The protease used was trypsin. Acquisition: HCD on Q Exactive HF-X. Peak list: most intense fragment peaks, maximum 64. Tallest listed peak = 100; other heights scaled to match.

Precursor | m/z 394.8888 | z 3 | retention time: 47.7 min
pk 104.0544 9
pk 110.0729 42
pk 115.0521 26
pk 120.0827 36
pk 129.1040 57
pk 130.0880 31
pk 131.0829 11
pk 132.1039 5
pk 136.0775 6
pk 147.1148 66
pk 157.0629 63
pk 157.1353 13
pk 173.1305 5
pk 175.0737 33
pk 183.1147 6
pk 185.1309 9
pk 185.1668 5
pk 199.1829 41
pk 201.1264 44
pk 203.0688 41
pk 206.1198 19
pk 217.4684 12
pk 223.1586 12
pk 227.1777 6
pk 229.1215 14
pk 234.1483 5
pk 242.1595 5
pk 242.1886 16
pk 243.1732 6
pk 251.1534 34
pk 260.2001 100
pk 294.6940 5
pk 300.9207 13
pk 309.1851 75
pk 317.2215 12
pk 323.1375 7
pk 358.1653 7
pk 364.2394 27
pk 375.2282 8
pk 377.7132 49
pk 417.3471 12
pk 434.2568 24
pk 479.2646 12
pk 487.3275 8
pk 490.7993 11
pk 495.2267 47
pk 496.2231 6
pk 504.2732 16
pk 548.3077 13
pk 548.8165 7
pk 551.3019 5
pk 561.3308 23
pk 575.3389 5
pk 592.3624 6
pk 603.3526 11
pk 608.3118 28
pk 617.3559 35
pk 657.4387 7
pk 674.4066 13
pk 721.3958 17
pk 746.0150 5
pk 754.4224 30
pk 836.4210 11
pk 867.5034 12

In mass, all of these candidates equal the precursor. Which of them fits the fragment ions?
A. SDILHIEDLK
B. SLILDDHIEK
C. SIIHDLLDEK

A. Ion matches (b and y): 12 for A, 3 for B and 5 for C.

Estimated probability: 0.99
Fragment ions: 147.1148: y1; 260.2001: y2; 375.2282: y3; 504.2732: y4; 617.3559: y5; 309.1851: y5++; 754.4224: y6; 377.7132: y6++; 867.5034: y7; 434.2568: y7++; 490.7993: y8++; 548.3077: y9++; 203.0688: b2; 129.1040: y1-H2O; 130.0880: y1-NH3; 242.1886: y2-H2O; 243.1732: y2-NH3; 175.0737: a2; 358.1653: int. IED; 364.2394: int. ILH; 479.2646: int. DILH; 495.2267: int. HIED; 110.0729: immonium H